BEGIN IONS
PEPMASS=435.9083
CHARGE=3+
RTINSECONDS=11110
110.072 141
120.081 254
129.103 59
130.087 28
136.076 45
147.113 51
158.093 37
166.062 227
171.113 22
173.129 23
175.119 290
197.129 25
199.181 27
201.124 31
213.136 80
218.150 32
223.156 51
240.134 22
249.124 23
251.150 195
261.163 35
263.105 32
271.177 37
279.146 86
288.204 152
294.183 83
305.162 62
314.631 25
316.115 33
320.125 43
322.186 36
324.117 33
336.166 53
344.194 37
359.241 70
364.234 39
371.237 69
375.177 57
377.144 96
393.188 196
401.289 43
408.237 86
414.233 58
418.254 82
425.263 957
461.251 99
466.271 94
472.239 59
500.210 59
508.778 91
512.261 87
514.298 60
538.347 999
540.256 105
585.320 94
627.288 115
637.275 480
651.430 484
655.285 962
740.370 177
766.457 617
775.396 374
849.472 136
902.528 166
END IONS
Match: [Formyl]-HLGGFDIIHLR (prob. 90%)
Mods: formylation on the N-terminus
Chemical formula: C60H92N18O15
Calculated mass: 1304.6990 Da
Matched intensity: 74%
Bonds covered: 10 of 10
Source protein: 40S ribosomal protein S4 (TgIb.0120c, A0ABF7PGW4)
Organism: Toxoplasma gondii
Neutral mass: 1304.703 Da
Residues the ladder does not order: none
Matched peaks:
* 175.119 = y_1 +R
* 288.204 = y_2 +L
* 425.263 = y_3 +H
* 213.136 = y_3++
* 538.347 = y_4 +I
* 651.430 = y_5 +I
* 766.457 = y_6 +D
* 166.062 = b_1 +[Formyl]-H
* 279.146 = b_2 +L
* 336.166 = b_3 +G
* 393.188 = b_4 +G
* 540.256 = b_5 +F
* 655.285 = b_6 +D
* 158.093 = y_1-NH3
* 271.177 = y_2-NH3
* 408.237 = y_3-NH3
* 261.163 = y_4-NH3++
* 375.177 = b_4-H2O
* 637.275 = b_6-H2O
* 251.150 = a_2
* 512.261 = a_5
* 627.288 = a_6
* 171.113 = internal LG
* 263.105 = internal FD
* 320.125 = internal GFD
* 364.234 = internal IIH
* 377.144 = internal GGFD
* 110.072 = immonium H
* 120.081 = immonium F

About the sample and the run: The study's record names Homo sapiens and Toxoplasma gondii RH. Sample conditions: strain: RH AP2XII-1 mAID / AP2XI-2 mAID; material: infected human foreskin fibroblast cells; genotype: AP2XII-1 and AP2XI-2 conditional double knockdown (auxin-inducible degron); treatment: indole-3-acetic acid (AP2 depletion); time: 48 h; medium: DMEM with 10% fetal bovine serum. Digestion protease: trypsin. Measurements were performed with Q Exactive HF as the instrument.